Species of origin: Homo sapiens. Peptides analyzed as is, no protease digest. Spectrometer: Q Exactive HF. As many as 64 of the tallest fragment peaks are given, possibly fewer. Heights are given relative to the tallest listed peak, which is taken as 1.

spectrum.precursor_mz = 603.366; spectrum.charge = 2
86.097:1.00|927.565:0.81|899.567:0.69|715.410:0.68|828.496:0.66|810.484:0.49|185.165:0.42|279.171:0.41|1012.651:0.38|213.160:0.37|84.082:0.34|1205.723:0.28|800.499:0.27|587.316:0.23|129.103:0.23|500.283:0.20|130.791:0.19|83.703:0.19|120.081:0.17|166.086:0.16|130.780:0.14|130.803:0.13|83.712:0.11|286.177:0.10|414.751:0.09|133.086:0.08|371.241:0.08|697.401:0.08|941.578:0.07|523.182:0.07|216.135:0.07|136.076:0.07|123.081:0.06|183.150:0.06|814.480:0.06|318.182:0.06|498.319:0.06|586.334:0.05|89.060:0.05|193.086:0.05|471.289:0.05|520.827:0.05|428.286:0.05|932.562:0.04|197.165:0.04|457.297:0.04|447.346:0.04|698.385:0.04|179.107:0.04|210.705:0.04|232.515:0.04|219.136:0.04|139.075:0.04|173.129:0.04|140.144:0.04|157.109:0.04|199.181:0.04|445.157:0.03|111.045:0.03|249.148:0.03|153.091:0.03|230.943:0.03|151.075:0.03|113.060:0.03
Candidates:
- RTLESKLVLF, 99%
Bonds covered: 7 of 9
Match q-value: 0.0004
Taxon: Homo sapiens
Measured neutral mass: 1204.717 Da
What each peak is: 86.10 -> immonium L/I, 927.57 -> b8, 899.57 -> a8, 715.41 -> b6, 828.50 -> b7, 810.48 -> b7-18, 185.17 -> int(LV-28), 279.17 -> y2, 213.16 -> int(LV), 84.08 -> immonium K-17, 1205.72 -> parent, 800.50 -> a7, 587.32 -> b5, 500.28 -> b4, 120.08 -> immonium F, 166.09 -> y1, 414.75 -> b7^2, 371.24 -> b3, 697.40 -> b6-18, 216.14 -> int(SK), 520.83 -> b9^2, 428.29 -> int(SKLV), 698.39 -> b6-17